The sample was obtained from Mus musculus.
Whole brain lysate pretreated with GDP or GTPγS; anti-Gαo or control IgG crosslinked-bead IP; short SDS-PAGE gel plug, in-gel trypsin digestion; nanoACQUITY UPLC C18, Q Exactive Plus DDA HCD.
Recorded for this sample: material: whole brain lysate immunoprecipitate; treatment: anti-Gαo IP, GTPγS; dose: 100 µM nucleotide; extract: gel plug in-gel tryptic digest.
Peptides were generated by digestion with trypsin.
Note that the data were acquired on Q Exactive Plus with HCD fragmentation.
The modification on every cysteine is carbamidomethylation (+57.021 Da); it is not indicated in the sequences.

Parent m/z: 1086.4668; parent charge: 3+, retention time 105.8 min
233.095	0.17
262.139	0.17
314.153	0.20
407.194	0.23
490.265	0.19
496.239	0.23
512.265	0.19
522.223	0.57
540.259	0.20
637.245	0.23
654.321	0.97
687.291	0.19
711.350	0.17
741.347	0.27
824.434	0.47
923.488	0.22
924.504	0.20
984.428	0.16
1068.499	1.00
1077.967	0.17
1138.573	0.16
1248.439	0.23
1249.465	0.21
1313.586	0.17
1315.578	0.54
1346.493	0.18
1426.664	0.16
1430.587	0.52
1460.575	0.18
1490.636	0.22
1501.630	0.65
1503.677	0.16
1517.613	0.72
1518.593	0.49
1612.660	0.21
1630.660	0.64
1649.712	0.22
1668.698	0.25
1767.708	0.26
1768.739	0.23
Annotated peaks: b2 (233.095) | y2 (262.139) | b3-H2O (314.153) | y4 (496.239) | a5 (512.265) | b5 (540.259) | y6 (654.321) | b6 (687.291) | y7 (741.347) | y9 (984.428) | y12 (1315.578) | b12-CH4SO (1426.664) | y13 (1430.587) | b12 (1490.636) | y14 (1501.630) | y15-H2O (1612.660) | y15 (1630.660) | y16 (1767.708)
Best match: MTVAHM[Oxidation]WFDNQIHEADTTEDQSGTSFDK (0.90)
Bonds covered: 13 of 27
Neutral mass: 3256.379 Da